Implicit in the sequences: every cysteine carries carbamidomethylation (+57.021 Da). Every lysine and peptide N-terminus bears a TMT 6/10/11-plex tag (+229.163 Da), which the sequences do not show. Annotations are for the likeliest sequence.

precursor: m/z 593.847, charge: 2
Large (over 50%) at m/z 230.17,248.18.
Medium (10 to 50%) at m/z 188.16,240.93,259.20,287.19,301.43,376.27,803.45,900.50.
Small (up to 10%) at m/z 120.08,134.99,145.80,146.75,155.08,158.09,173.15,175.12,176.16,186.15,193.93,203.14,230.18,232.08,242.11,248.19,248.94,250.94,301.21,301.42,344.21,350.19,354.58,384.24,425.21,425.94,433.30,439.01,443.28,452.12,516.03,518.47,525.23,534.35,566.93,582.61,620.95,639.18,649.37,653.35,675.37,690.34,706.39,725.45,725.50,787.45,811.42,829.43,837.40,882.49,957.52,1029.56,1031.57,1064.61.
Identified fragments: 376.27 = y1, 433.30 = y2, 534.35 = y3, 649.37 = y4, 706.39 = y5, 803.45 = y6, 900.50 = y7, 287.19 = b1, 384.24 = b2, 653.35 = b5, 811.42 = b7, 882.49 = y7-H2O, 259.20 = a1, 525.23 = internal-PPGDTG, 230.17 = whole tag
Proposed peptide: GPPGDTGK
Certainty: high, 99%
Next best: none
Modifications: only the fixed ones
Theoretical neutral mass: 1185.6759 Da
Backbone bonds with an ion: 7 of 7
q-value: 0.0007
Precursor neutral mass: 1185.679 Da
Order not shown by the fragments: none

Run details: Organism(s): Mus musculus. Recorded for this sample: run type: fraction series; material: hippocampus; time: 12 months of age; extract: RIPA-insoluble fraction (8 M urea, 2% SDS); tmt mix: wild type and N40K transgenic; fraction: 36. For digestion, trypsin was used. Instrument: Q Exactive HF (fragmentation by HCD).